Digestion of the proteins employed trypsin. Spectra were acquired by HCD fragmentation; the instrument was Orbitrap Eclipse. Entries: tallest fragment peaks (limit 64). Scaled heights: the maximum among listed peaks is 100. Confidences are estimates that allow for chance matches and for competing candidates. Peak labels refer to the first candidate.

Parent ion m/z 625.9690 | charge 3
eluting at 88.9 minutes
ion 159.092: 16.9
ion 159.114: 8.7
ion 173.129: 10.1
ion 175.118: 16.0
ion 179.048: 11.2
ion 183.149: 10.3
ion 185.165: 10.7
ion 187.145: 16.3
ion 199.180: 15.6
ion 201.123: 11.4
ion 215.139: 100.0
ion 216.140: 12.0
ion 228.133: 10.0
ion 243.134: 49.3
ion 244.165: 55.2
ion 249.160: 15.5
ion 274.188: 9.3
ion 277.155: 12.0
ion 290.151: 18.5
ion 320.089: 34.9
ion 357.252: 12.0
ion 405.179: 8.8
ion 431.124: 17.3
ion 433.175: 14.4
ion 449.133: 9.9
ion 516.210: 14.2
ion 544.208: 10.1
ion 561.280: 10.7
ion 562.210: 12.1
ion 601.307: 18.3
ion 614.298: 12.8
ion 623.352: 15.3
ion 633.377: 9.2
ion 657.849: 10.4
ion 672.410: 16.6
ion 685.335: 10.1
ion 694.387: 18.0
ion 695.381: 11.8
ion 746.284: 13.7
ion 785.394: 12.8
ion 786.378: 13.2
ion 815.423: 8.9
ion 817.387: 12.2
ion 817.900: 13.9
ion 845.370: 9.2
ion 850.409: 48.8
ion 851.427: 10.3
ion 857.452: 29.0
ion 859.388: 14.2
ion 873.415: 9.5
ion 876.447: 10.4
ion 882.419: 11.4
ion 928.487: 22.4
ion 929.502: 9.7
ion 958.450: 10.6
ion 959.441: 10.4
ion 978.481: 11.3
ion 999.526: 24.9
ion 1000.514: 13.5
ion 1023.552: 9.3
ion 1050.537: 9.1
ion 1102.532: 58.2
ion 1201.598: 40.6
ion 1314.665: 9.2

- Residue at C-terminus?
  Lysine, K.

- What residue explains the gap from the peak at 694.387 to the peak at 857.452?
  The peaks are 163.065 apart, matching tyrosine (Y) with residue mass 163.063.

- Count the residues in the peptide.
  It has 17 residues.

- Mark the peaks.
  244.17 y2+
357.25 y3+
623.35 y5+
694.39 y6+
857.45 y7+
928.49 y8+
999.53 y9+
1102.53 y10+
1201.60 y11+
601.31 y11++
657.85 y12++
817.39 y15++
243.13 b2+
562.21 b5+
785.39 y15-CH4SO++
544.21 b5-H2O+
215.14 a2+
320.09 internal GDM[+15.9949]
433.18 internal GDM[+15.9949]I
449.13 internal EGDM[+15.9949]

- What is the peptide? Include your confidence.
  IEGDM[+15.9949]IVCAAYAHELPK
How sure: 0.99

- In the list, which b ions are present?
  b2 and b5.

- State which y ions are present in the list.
  y2, y3, y5, y6, y7, y8, y9, y10, y11, y12 and y15.

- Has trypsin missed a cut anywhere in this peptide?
  No missed cleavages.

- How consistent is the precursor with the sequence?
  The m/z should be 625.9708 in theory, so the error is -2.9 ppm.